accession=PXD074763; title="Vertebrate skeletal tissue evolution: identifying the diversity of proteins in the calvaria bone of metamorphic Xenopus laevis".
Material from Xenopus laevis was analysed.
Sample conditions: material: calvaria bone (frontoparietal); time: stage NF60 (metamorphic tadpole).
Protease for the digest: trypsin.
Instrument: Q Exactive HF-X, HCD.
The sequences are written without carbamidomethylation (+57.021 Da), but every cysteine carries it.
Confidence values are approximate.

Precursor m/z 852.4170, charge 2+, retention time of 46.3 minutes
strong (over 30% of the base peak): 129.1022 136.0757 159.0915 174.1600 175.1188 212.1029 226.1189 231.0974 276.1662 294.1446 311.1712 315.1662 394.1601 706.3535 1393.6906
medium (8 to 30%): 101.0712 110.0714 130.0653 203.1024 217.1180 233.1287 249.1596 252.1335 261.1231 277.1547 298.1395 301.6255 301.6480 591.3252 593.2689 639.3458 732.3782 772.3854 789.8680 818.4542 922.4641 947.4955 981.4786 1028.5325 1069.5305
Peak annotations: {"b2": 231.0974, "imm Y": 136.0757, "b3": 394.1601, "imm H": 110.0714, "y2": 217.1180, "y9": 922.4641, "imm Q": 101.0712, "a2": 203.1024, "int PEAASH": 593.2689, "int PEA": 298.1395, "y10": 1069.5305}
Rank 1: TEYIQFPEAASHLPT - favoured, 80%
Observed mass: 1702.819 Da